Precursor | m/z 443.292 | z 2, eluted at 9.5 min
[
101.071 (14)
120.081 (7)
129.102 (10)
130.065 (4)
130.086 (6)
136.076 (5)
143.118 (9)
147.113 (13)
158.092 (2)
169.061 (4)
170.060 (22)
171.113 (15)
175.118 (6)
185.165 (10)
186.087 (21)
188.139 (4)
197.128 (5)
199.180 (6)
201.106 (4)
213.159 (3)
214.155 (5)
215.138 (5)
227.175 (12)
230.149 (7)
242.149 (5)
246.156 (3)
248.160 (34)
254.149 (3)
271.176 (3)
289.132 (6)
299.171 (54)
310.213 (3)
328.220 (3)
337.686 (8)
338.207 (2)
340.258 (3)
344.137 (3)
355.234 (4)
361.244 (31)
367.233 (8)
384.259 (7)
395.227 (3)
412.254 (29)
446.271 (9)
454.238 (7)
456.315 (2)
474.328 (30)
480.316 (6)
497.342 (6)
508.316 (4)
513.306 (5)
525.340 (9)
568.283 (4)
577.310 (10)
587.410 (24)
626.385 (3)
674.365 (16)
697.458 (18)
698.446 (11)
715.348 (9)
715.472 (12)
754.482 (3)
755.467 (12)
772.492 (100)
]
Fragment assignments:
y1 +K	147.113
y2 +T	248.160
y3 +L	361.244
y4 +L	474.328
y5 +I	587.410
y6 +Q	715.472
y7 +G	772.492
b2 +IG	171.113
b3 +Q	299.171
b4 +I	412.254
b5 +L	525.340
y1-H2O	129.102
y1-NH3	130.086
y2-H2O	230.149
y4-H2O	456.315
y6-H2O	697.458
y6-NH3	698.446
y7-H2O	754.482
y7-NH3	755.467
b4-NH3	395.227
b5-NH3	508.316
a2	143.118
a3	271.176
a4	384.259
a5	497.342
internal GQ-CO	158.092
internal GQ	186.087
internal LT-H2O	197.128
internal IL-CO	199.180
internal QI-CO	214.155
internal LT	215.138
internal IL	227.175
internal QI	242.149
internal LLT-H2O	310.213
internal LLT	328.220
internal ILL	340.258
internal QIL	355.234
immonium Q	101.071
Best candidate: IGQILLTK
Estimated confidence: 99%
Formula: C41H76N10O11
Calculated monoisotopic mass: 884.5695 Da
Intensity explained: 76%
Backbone bonds with an ion: 7 of 7
Measured neutral mass: 884.569 Da

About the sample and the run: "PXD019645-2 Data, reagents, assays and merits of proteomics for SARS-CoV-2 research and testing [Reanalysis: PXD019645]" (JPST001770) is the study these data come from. Digestion of the proteins employed trypsin. These spectra were measured on Orbitrap Fusion Lumos.